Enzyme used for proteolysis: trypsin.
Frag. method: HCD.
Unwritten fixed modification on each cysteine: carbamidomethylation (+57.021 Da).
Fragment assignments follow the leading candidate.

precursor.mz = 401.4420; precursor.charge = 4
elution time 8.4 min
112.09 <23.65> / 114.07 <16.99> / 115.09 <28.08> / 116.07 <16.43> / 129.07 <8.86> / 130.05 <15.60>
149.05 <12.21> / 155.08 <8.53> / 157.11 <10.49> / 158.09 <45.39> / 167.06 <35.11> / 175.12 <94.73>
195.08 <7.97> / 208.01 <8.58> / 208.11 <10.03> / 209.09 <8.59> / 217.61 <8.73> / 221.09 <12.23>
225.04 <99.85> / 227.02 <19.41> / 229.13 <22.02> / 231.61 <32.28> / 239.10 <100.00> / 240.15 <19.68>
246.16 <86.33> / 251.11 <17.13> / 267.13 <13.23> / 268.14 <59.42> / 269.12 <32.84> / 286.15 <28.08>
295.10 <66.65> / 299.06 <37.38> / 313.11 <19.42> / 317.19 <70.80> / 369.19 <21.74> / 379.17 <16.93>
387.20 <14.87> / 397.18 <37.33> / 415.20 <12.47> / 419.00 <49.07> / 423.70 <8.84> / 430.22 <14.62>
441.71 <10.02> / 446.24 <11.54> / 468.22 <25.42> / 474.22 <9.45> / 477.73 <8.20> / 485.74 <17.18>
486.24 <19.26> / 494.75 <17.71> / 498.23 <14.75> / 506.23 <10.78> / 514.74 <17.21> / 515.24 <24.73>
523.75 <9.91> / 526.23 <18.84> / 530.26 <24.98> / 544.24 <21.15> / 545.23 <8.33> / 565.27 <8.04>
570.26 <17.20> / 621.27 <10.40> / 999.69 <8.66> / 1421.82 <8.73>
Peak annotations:
175.12 y1
246.16 y2
317.19 y3
446.24 y4
430.22 y7^2
494.75 y8^2
530.26 y9^2
286.15 b2
415.20 b3
544.24 b4
157.11 y1-H2O
158.09 y1-NH3
229.13 y2-NH3
485.74 y8-H2O^2
486.24 y8-NH3^2
268.14 b2-H2O
269.12 b2-NH3
526.23 b4-H2O
441.71 b7-H2O^2
506.23 b8-H2O^2
570.26 b9-H2O^2
387.20 a3
397.18 precursor-NH3^4
112.09 imm R-NH3
Peptide matches:
1. EREEAEREQEAAR (prob. 0.99)
Bond coverage: 9 of 12; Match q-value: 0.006; Observed mass: 1601.739 Da; Order taken from the database: E1-R2, R7-Q9